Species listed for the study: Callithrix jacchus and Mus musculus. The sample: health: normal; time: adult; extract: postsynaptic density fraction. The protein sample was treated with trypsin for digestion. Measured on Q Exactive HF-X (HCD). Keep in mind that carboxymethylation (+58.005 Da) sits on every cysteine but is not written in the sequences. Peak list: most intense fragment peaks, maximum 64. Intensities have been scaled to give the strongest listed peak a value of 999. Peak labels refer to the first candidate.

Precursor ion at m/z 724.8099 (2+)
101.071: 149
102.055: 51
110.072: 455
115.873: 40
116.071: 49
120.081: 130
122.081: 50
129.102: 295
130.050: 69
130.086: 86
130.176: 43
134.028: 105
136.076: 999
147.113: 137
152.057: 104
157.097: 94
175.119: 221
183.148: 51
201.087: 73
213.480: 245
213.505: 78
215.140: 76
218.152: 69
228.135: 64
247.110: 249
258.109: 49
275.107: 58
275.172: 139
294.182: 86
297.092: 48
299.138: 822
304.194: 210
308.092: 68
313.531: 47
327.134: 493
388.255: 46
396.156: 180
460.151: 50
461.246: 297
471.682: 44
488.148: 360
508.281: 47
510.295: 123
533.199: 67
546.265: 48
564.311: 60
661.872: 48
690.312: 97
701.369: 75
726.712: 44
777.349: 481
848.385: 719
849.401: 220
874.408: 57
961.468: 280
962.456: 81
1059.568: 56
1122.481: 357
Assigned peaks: 136.08 -> imm. Y, 175.12 -> y1, 247.11 -> int. CI-28, 275.11 -> int. CI, 299.14 -> a2, 327.13 -> b2, 460.15 -> a3, 461.25 -> y5, 488.15 -> b3, 690.31 -> y7, 777.35 -> y8, 848.39 -> y9, 961.47 -> y10, 1122.48 -> y11
Top candidate: YYCIASNDAGSAR 99%
Calculated monoisotopic mass: 1447.6038 Da | Precursor mass error: +1.0 ppm | Intensity explained: 56% | Order not fixed by the main ion series: N7-D8, A9-A12